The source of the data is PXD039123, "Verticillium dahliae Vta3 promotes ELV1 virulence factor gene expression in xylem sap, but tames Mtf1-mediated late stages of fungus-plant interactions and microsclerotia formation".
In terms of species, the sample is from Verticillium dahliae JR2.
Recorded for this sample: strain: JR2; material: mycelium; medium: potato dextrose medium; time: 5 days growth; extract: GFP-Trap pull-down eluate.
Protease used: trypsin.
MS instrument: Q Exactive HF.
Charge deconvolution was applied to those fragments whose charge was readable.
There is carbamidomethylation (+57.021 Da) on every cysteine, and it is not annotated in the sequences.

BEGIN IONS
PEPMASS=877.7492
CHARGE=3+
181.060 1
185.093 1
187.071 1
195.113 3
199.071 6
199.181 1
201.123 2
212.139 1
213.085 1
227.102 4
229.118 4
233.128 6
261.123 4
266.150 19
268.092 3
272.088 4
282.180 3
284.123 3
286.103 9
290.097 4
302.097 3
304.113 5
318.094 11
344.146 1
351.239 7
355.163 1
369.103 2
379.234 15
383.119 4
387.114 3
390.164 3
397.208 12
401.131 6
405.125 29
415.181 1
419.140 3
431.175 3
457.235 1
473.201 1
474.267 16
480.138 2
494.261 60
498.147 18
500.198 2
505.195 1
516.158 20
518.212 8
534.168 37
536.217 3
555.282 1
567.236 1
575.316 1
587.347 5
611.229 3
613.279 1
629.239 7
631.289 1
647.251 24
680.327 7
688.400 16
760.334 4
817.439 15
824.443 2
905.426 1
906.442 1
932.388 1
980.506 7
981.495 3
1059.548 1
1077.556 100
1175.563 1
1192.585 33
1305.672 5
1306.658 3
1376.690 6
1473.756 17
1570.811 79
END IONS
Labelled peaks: 1077.556 y9, 1570.811 y14, 494.261 int. PPAID, 534.168 b5, 1192.585 y10, 405.125 int. SSDD, 647.251 b6, 516.158 b5-H2O, 266.150 int. PPA, 1473.756 y13, 688.400 y6, 474.267 y4, 379.234 int. PPAI, 817.439 y7, 397.208 int. PAID, 318.094 int. SDD, 286.103 b3-H2O, 629.239 b6-H2O, 980.506 y8, 233.128 int. PY-CO, 199.071 b2-H2O, 401.131 b4-H2O, 587.347 y5, 1305.672 y11, 304.113 b3, 272.088 int. SSD-H2O, 261.123 int. PY, 290.097 int. SSD, 227.102 int. EP, 760.334 b7, 229.118 int. DL, 195.113 int. PP, 282.180 int. PAI, 390.164 int. PYE, 302.097 int. DGE, 431.175 int. SDDL, 284.123 int. GEP, 419.140 b4, 201.123 int. DL-CO, 505.195 int. DPYE, 213.085 int. DP, 415.181 int. IDGE, 344.146 int. DDL, 187.071 int. GE, 1059.548 y9-H2O, 185.093 int. DP-CO, 1175.563 y10-NH3, 932.388 b9
Peptide call: [Acetyl]-SSSDDLIDGEPPAIDPYETLGLER (prob. 99%)
Modified residues: acetylation on the N-terminus; Calculated mass: 2630.2235 Da; Mass error: +0.8 ppm; Backbone bonds with an ion: 16 of 23; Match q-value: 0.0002; Precursor neutral mass: 2630.226 Da; Order not fixed by the main ion series: S1-S3, D8-G9, P12-A13, G21-R24